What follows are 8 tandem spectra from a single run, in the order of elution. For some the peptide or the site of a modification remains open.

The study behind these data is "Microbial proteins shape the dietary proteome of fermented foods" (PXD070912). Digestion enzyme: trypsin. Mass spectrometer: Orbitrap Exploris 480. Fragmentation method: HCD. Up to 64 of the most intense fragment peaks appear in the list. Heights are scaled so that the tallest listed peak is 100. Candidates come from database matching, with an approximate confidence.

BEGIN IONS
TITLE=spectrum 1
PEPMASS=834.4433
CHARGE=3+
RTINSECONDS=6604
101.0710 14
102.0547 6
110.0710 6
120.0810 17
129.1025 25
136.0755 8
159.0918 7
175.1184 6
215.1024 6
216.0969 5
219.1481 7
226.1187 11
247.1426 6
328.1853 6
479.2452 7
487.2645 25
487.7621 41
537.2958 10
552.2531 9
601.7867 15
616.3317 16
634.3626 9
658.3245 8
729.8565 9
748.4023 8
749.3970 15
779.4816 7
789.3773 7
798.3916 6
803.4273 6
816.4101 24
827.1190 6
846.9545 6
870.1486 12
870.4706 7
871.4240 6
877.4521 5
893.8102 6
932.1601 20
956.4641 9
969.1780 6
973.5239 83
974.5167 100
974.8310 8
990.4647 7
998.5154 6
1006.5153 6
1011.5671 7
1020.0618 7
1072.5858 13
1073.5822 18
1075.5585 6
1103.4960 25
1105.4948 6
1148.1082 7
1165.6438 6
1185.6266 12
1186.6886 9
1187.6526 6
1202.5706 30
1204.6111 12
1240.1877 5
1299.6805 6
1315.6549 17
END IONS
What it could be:
1. VFDGELQEGQVLIVPQN[Deamidated]FAVAAR (85%)
2. VFDGELQEGQVLIVPQ[Deamidated]NFAVAAR (5%)
The doubt is over which residue is modified.
Identified fragments for the first candidate: 175.1184 y1+, 634.3626 y6+, 749.3970 y7+, 877.4521 y8+, 974.5167 y9+, 487.7621 y9++, 1073.5822 y10+, 537.2958 y10++, 247.1426 b2+, 789.3773 b7+, 1103.4960 b10+, 1202.5706 b11+, 1315.6549 b12+, 479.2452 y9-NH3++, 219.1481 a2+, 658.3245 int PQN[Deamidated]FAV, 101.0710 imm Q, 102.0547 imm E, 120.0810 imm F

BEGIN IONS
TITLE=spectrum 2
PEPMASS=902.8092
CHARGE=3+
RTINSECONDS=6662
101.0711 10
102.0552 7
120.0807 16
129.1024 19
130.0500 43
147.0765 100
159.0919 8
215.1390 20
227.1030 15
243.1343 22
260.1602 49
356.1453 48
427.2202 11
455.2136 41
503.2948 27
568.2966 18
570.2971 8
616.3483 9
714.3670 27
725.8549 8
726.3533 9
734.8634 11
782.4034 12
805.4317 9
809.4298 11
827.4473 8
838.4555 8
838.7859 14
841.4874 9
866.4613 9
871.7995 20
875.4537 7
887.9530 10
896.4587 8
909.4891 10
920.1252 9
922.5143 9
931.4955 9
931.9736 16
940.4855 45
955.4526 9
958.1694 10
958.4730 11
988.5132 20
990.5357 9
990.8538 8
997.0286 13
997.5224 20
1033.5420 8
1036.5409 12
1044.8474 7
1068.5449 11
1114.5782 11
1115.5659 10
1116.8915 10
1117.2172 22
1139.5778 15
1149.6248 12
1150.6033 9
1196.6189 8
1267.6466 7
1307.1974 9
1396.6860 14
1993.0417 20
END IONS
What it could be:
1. TNDRPSIGNLAGANSLLNALPEEVIQ (90%)
Identified fragments: 147.0765 y1+, 260.1602 y2+, 714.3670 y6+, 827.4473 y7+, 955.4526 b9+, 1068.5449 b10+, 1139.5778 b11+, 570.2971 b11++, 1196.6189 b12+, 1267.6466 b13+, 734.8634 b15++, 940.4855 b19++, 1993.0417 b20+, 997.0286 b20++, 130.0500 y1-NH3+, 243.1343 y2-NH3+, 809.4298 y7-H2O+, 725.8549 b15-H2O++, 726.3533 b15-NH3++, 782.4034 b16-H2O++, 896.4587 b18-NH3++, 931.4955 b19-H2O++, 931.9736 b19-NH3++, 988.5132 b20-NH3++, 1036.5409 b21-H2O++, 227.1030 int PE, 356.1453 int PEE, 455.2136 int PEEV, 568.2966 int PEEVI, 101.0711 imm Q, 102.0552 imm E, 997.5224 b20++ iso1

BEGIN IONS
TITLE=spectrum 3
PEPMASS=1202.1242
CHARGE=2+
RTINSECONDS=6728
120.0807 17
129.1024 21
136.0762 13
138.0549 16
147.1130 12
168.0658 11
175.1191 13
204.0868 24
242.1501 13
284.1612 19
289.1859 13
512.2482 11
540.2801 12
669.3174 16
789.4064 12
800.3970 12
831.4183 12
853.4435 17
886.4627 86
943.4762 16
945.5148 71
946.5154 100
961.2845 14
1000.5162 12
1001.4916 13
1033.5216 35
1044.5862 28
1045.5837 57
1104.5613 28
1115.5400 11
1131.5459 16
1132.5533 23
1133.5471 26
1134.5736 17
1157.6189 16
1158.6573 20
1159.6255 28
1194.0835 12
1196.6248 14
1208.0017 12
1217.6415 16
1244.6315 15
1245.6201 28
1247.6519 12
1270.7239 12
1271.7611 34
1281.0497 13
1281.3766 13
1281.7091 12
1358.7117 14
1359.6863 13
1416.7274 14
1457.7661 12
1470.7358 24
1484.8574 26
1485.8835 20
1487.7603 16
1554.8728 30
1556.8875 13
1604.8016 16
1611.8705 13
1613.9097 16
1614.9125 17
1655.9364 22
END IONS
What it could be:
1. VFDGELQ[Deamidated]EGGVLIVPQN[Deamidated]FAVAAK (50%)
2. VFDGELQ[Deamidated]EGGVLIVPQ[Deamidated]NFAVAAK (20%)
3. VFDGELQEGGVLIVPQ[Deamidated]NFAVAAK selected as M+1 (15%)
Identified fragments for the first candidate: 147.1130 y1+, 289.1859 y3+, 946.5154 y9+, 1045.5837 y10+, 1158.6573 y11+, 1271.7611 y12+, 1484.8574 y15+, 1613.9097 y16+, 1245.6201 b12+, 1358.7117 b13+, 1457.7661 b14+, 129.1024 y1-H2O+, 242.1501 int AVA, 120.0807 imm F, 1614.9125 y16+ iso1

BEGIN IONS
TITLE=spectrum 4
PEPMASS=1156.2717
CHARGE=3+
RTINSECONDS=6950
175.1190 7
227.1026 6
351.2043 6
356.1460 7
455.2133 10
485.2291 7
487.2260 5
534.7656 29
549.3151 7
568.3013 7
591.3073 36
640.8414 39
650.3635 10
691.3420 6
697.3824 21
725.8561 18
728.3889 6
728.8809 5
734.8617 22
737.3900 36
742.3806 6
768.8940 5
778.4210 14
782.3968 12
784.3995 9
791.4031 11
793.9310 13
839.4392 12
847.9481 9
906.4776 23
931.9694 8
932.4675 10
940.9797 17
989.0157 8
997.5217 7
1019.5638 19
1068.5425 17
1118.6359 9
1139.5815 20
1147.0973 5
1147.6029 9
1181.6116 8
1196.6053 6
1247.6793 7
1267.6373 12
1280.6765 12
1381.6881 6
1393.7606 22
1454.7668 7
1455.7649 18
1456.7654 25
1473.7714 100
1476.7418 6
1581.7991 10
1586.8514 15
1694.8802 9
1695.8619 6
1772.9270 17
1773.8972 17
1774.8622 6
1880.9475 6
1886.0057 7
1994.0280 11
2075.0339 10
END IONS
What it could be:
1. TNDRPSIGNLAGANSLLN[Deamidated]ALPEEVIQQTFNLR (95%)
Identified fragments: 175.1190 y1+, 549.3151 y4+, 650.3635 y5+, 778.4210 y6+, 906.4776 y7+, 1019.5638 y8+, 1118.6359 y9+, 1247.6793 y10+, 1473.7714 y12+, 737.3900 y12++, 1586.8514 y13+, 793.9310 y13++, 1772.9270 y15+, 1886.0057 y16+, 487.2260 b4+, 784.3995 b7+, 1068.5425 b10+, 1139.5815 b11+, 1196.6053 b12+, 1267.6373 b13+, 1381.6881 b14+, 691.3420 b14++, 734.8617 b15++, 1581.7991 b16+, 791.4031 b16++, 1694.8802 b17+, 847.9481 b17++, 1880.9475 b19+, 940.9797 b19++, 1994.0280 b20+, 997.5217 b20++, 1455.7649 y12-H2O+, 728.3889 y12-H2O++, 728.8809 y12-NH3++, 725.8561 b15-H2O++, 782.3968 b16-H2O++, 839.4392 b17-NH3++, 931.9694 b19-H2O++, 932.4675 b19-NH3++, 989.0157 b20-NH3++, 227.1026 int PE, 356.1460 int PEE, 455.2133 int PEEV, 568.3013 int PEEVI, 1456.7654 y12-H2O+ iso1

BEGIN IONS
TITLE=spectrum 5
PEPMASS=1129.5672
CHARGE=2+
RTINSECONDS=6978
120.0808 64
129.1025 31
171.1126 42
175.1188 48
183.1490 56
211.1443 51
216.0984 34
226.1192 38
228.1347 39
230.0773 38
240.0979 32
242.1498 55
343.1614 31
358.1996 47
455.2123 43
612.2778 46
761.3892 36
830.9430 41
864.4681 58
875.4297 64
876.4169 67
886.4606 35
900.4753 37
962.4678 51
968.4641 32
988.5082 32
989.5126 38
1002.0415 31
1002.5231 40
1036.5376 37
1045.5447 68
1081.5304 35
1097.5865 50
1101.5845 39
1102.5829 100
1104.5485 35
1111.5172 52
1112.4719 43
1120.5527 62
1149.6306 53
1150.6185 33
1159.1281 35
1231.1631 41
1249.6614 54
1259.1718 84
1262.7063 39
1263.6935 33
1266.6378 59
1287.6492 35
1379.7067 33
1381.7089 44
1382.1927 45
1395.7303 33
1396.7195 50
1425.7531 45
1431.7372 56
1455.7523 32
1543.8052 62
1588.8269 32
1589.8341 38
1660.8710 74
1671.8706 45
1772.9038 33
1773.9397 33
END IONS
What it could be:
1. AVANETGAFFFLIN[Deamidated]GPEIMSK selected as M+1 (85%)
Identified fragments: 761.3892 y7+, 876.4169 y8+, 989.5126 y9+, 1102.5829 y10+, 1249.6614 y11+, 1396.7195 y12+, 1543.8052 y13+, 1671.8706 y15+, 1772.9038 y16+, 171.1126 b2+, 242.1498 b3+, 1381.7089 b13+, 129.1025 y1-H2O+, 1379.7067 y12-NH3+, 1120.5527 parent-NH3++, 120.0808 imm F

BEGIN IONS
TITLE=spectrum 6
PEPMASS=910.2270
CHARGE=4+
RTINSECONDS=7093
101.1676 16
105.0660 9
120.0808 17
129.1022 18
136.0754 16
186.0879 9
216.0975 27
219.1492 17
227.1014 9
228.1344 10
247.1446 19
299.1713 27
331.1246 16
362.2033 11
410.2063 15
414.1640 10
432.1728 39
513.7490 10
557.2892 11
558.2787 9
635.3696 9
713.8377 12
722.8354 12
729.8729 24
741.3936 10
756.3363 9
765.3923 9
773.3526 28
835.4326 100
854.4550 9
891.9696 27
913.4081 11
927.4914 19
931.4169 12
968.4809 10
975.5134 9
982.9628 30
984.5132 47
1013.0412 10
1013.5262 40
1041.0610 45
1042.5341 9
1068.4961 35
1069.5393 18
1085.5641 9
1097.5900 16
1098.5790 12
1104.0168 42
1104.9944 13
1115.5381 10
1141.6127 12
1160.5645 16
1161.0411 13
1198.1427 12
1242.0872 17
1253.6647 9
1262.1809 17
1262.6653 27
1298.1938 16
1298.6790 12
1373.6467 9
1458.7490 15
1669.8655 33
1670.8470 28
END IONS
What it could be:
1. TNDTPMIGTLAGANSLLNALPEEVIQHTFNLKSQ (90%)
Identified fragments: 362.2033 y3+, 1669.8655 y14+, 835.4326 y14++, 557.2892 y14+++, 891.9696 y15++, 927.4914 y16++, 984.5132 y17++, 1041.0610 y18++, 1097.5900 y19++, 1198.1427 y21++, 1262.1809 y23++, 216.0975 b2+, 331.1246 b3+, 432.1728 b4+, 773.3526 b7+, 931.4169 b9+, 1115.5381 b11+, 1670.8470 b17+, 975.5134 y17-H2O++, 1253.6647 y23-NH3++, 414.1640 b4-H2O+, 913.4081 b9-H2O+, 186.0879 int AN, 227.1014 int PE, 228.1344 int LN, 299.1713 int LNA, 120.0808 imm F

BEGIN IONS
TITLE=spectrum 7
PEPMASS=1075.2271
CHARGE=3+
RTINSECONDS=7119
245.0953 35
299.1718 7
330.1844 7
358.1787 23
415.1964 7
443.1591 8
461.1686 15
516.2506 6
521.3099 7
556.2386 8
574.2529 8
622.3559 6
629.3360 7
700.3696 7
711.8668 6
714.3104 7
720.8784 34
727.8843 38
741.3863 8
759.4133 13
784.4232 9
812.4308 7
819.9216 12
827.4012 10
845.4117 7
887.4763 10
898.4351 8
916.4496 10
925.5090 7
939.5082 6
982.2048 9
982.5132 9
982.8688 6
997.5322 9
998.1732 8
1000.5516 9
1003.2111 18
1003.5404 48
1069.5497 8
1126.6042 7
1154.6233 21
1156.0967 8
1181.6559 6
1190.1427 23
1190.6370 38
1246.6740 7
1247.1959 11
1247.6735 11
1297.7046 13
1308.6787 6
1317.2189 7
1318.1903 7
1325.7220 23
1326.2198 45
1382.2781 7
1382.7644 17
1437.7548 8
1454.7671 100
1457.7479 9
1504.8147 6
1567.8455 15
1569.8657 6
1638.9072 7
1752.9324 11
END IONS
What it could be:
1. DTPM[Oxidation]IGTLAGANSLLNALPEEVIQHTFNLK (85%)
2. DTP[Oxidation]MIGTLAGANSLLNALPEEVIQHTFNLK (5%)
The doubt is over which residue is modified.
Identified fragments for the first candidate: 521.3099 y4+, 622.3559 y5+, 759.4133 y6+, 887.4763 y7+, 1000.5516 y8+, 1454.7671 y12+, 727.8843 y12++, 1567.8455 y13+, 784.4232 y13++, 1638.9072 y14+, 1752.9324 y15+, 1154.6233 y21++, 1190.1427 y22++, 1246.6740 y23++, 1325.7220 y25++, 1382.2781 y26++, 1003.2111 y28+++, 461.1686 b4+, 574.2529 b5+, 845.4117 b8+, 916.4496 b9+, 1437.7548 y12-NH3+, 1317.2189 y25-NH3++, 443.1591 b4-H2O+, 556.2386 b5-H2O+, 714.3104 b7-H2O+, 827.4012 b8-H2O+, 898.4351 b9-H2O+, 1069.5497 parent-NH3+++, 245.0953 int PM[Oxidation], 299.1718 int LNA, 358.1787 int PM[Oxidation]I, 516.2506 int PM[Oxidation]IGT, 629.3360 int PM[Oxidation]IGTL, 1003.5404 y28+++ iso1, 1190.6370 y22++ iso1, 1326.2198 y25++ iso1

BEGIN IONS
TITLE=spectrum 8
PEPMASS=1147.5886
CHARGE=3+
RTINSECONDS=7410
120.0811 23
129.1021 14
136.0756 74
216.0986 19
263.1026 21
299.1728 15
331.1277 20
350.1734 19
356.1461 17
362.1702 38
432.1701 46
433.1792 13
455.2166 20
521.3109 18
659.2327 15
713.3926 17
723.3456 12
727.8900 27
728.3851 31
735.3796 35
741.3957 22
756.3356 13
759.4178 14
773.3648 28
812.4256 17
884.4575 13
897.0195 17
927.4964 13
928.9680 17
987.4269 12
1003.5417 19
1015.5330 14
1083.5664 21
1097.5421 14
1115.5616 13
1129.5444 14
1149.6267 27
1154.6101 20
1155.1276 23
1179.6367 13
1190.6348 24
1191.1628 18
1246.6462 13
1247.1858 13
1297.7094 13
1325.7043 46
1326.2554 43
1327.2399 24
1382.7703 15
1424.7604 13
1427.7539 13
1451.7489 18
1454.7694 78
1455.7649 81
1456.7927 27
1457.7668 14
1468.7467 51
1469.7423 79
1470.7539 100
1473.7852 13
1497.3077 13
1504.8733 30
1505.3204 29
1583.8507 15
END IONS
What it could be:
1. TNDTPM[Oxidation]IGTLAGAN[Deamidated]SLLNALPEEVIQHTFNLK selected as M+1 (90%)
Identified fragments: 521.3109 y4+, 759.4178 y6+, 1454.7694 y12+, 727.8900 y12++, 1155.1276 y21++, 1190.6348 y22++, 1247.1858 y23++, 1297.7094 y24++, 1382.7703 y26++, 216.0986 b2+, 331.1277 b3+, 432.1701 b4+, 129.1021 y1-H2O+, 741.3957 y6-H2O+, 659.2327 b6-NH3+, 299.1728 int LNA, 356.1461 int PEE, 455.2166 int PEEV, 120.0811 imm F, 728.3851 y12++ iso1, 1455.7649 y12+ iso1